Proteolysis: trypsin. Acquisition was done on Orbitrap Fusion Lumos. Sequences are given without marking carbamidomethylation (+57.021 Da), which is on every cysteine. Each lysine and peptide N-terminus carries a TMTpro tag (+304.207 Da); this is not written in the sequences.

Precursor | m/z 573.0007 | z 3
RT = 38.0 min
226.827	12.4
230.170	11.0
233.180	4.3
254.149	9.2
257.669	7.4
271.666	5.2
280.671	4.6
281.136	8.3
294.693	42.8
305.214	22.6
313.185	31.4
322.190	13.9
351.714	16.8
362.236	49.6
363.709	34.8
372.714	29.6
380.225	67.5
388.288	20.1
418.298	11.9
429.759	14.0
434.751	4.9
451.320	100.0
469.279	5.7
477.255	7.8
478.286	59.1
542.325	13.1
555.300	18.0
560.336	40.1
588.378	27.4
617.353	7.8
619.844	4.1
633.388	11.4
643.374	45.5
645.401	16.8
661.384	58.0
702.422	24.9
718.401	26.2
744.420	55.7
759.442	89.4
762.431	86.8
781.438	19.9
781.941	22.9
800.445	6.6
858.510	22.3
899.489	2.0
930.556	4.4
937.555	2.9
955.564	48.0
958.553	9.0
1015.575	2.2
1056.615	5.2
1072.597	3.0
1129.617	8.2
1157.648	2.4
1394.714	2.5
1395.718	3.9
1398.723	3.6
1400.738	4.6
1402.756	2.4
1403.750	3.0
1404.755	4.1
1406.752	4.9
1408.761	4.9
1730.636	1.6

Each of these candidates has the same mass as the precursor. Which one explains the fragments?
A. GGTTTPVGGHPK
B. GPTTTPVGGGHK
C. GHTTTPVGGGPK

Option B, GPTTTPVGGGHK.

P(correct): 0.99
Identified fragments: 451.320 is y1, 588.378 is y2, 294.693 is y2++, 645.401 is y3, 702.422 is y4, 351.714 is y4++, 759.442 is y5, 380.225 is y5++, 858.510 is y6, 429.759 is y6++, 955.564 is y7, 478.286 is y7++, 1056.615 is y8, 362.236 is b1, 560.336 is b3, 661.384 is b4, 762.431 is b5, 958.553 is b7, 1015.575 is b8, 1072.597 is b9, 1129.617 is b10, 542.325 is b3-H2O, 643.374 is b4-H2O, 744.420 is b5-H2O, 633.388 is a4, 930.556 is a7, 254.149 is int(PVG), 305.214 is intact tag